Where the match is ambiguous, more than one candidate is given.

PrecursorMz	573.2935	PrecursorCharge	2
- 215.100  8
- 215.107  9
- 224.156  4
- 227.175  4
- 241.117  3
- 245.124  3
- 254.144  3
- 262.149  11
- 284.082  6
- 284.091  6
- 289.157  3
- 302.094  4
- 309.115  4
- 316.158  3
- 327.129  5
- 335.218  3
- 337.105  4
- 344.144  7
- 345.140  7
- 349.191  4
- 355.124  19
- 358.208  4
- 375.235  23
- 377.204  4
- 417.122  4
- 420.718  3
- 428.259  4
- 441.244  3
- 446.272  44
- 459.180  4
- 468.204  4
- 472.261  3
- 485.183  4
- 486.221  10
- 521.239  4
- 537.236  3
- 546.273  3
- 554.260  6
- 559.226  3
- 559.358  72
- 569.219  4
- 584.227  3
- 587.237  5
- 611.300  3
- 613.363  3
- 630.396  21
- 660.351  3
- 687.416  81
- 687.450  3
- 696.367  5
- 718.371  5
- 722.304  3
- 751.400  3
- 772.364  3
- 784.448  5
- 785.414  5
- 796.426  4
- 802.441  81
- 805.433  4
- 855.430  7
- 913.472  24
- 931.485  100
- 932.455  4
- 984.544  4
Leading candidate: DVEDGALALSR
Match confidence: 0.99
Chemical formula: C47H80N14O19
Share of listed intensity explained: 71%
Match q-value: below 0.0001
Protein match: Bifunctional protein GlmU (glmU, B8GYT1)
Order not shown by the fragments: D1-V2, S10-R11
Ions assigned: 262.149 is y2; 375.235 is y3; 446.272 is y4; 559.358 is y5; 630.396 is y6; 687.416 is y7; 802.441 is y8; 931.485 is y9; 215.100 is b2; 344.144 is b3; 459.180 is b4; 587.237 is b6; 245.124 is y2-17; 358.208 is y3-17; 428.259 is y4-18; 613.363 is y6-17; 785.414 is y8-17; 913.472 is y9-18; 569.219 is b6-18

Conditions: The sample under study is from Caulobacter vibrioides NA1000. Experimental condition: strain: NA1000; material: whole cells. Digested with trypsin. Instrument: timsTOF Pro.